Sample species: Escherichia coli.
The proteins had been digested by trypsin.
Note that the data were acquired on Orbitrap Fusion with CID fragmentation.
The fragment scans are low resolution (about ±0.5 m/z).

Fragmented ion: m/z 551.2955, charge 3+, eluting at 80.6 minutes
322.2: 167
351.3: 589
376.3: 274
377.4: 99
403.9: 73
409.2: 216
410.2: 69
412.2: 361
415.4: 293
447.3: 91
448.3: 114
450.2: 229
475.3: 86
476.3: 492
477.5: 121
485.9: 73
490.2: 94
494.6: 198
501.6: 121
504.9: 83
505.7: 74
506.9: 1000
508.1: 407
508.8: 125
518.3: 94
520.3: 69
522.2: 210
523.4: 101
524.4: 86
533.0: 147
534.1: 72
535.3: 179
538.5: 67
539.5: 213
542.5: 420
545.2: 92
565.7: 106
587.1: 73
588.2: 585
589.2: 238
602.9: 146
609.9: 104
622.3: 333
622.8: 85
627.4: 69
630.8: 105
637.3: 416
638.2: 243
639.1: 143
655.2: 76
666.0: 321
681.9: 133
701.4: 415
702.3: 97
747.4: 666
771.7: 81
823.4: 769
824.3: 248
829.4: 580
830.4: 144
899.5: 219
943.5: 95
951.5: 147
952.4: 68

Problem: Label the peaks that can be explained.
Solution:
ion	m/z
y2	322.2
y3	409.2
y4	522.2
y5	637.3
y6	823.4
y6++	412.2
y7	951.5
y7++	476.3
y8++	533.0
b4	588.2
b5	701.4
b6	829.4
b6++	415.4
b7++	508.1
b8++	565.7
b9++	622.3
b10++	666.0
y3 M+1	410.2
b4 M+1	589.2
b5 M+1	702.3
y6 M+1	824.3
b6 M+1	830.4
y7 M+1	952.4

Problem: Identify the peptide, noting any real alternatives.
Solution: [TMT6plex]-SAEALQWDLSFR (0.99)

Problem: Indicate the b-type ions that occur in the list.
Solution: b4, b5, b6, b7, b8, b9 and b10.

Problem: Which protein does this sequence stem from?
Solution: Ribonuclease E (rne, P21513), residues 176 to 187.